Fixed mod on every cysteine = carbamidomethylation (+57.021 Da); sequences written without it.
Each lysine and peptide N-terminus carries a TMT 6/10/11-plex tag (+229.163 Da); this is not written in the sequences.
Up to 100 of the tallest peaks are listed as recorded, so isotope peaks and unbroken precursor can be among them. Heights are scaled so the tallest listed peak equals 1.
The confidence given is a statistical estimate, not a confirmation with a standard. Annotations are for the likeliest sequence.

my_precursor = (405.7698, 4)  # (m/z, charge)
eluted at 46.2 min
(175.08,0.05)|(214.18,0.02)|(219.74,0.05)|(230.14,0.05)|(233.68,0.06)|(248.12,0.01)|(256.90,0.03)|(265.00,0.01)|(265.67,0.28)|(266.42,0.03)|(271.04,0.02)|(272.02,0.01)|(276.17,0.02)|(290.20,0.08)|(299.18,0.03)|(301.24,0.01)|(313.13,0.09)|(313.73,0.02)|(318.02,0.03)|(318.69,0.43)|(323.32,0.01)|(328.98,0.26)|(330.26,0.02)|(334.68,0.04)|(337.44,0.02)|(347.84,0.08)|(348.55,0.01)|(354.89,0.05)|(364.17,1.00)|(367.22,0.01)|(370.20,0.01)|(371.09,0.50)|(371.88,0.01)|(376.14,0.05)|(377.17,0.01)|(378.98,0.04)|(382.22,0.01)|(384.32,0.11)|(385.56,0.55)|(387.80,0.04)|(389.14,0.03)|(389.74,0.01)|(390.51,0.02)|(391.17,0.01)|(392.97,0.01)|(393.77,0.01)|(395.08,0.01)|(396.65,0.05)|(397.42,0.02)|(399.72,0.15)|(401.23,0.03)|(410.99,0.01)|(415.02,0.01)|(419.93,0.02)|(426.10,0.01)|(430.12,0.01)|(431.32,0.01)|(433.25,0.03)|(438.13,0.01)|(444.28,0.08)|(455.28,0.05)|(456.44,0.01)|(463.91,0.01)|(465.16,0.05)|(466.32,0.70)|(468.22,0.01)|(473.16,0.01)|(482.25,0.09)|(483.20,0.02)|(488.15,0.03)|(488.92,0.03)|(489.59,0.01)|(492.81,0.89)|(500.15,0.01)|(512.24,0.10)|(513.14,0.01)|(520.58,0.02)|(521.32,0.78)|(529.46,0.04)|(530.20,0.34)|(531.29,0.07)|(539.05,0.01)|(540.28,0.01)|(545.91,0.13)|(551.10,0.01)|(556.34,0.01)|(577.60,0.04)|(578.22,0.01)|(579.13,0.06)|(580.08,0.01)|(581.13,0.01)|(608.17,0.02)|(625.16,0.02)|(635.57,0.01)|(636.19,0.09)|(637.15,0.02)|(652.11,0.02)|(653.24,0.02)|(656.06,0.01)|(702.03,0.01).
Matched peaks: 265.67 (y3++), 290.20 (b3++), 318.69 (b4++), 328.98 (b1), 347.84 (y6+++), 364.17 (b6+++), 376.14 (y1), 377.17 (y1 13C), 385.56 (y7+++), 433.25 (y2), 444.28 (y4++), 466.32 (b2), 492.81 (y5++), 512.24 (y3-H2O or y6-H2O++), 521.32 (y6++), 530.20 (y3), 531.29 (y3 13C), 545.91 (b6++), 579.13 (b3), 580.08 (b3 13C), 636.19 (b4), 637.15 (b4 13C)
Top hit: VHIGPKPGK
Certainty: 99%
PTMs: only the fixed ones | Molecular formula: C67[13C]12H133N16[15N]3O16 | Share of listed intensity explained: 71% | Backbone bonds with an ion: 8 of 8 | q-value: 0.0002 | Source protein: Arginyl-tRNA--protein transferase 1 (Ate1, Q9Z2A5) | Position in protein: 190-198 | Observed mass: 1619.050 Da

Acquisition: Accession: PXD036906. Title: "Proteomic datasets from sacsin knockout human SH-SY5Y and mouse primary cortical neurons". Organism: Mus musculus. Digested with trypsin. Fragmentation = CID. Fragment tolerance: 0.5 m/z.